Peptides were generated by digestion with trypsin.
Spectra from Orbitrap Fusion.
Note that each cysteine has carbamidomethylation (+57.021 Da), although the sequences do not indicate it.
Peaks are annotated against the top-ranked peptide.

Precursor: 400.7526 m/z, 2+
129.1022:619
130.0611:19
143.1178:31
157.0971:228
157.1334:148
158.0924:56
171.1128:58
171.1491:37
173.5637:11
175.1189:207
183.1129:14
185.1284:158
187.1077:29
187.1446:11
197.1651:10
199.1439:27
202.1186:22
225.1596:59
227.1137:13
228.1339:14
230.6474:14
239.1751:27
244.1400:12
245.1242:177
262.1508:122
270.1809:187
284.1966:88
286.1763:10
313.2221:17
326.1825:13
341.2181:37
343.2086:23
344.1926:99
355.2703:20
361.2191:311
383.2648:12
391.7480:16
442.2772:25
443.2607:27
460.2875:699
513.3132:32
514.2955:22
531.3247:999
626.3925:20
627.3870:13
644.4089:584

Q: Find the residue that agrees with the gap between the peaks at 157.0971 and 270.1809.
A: The distance between the peaks is 113.0838, which fits the residue mass of leucine or isoleucine (L/I), 113.0841.

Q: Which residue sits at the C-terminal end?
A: Arginine (R).

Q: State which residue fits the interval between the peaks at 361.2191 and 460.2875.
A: Spacing 99.0684 -> valine (V), residue mass 99.0684.

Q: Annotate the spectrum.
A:
175.1189,y1
262.1508,y2
361.2191,y3
460.2875,y4
230.6474,y4²⁺
531.3247,y5
644.4089,y6
157.0971,b2
270.1809,b3
341.2181,b4
626.3925,b7
158.0924,y1-NH3
244.1400,y2-H2O
245.1242,y2-NH3
343.2086,y3-H2O
344.1926,y3-NH3
442.2772,y4-H2O
443.2607,y4-NH3
513.3132,y5-H2O
514.2955,y5-NH3
627.3870,y6-NH3
129.1022,a2
313.2221,a4
391.7480,parent-H2O²⁺
143.1178,AV-CO internal
157.1334,LA-CO internal
171.1128,AV internal
171.1491,VV-CO internal
185.1284,LA internal
187.1077,VS internal
199.1439,VV internal
284.1966,VLA internal
286.1763,VVS internal
383.2648,VLAV internal

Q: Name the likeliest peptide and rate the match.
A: GVLAVVSR 99%

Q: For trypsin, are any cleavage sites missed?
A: Missed cleavages: none.

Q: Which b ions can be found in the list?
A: b2, b3, b4 and b7.

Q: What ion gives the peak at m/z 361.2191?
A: m/z 361.2191 corresponds to y3, i.e. the last 3 residues (VSR), charge 1+.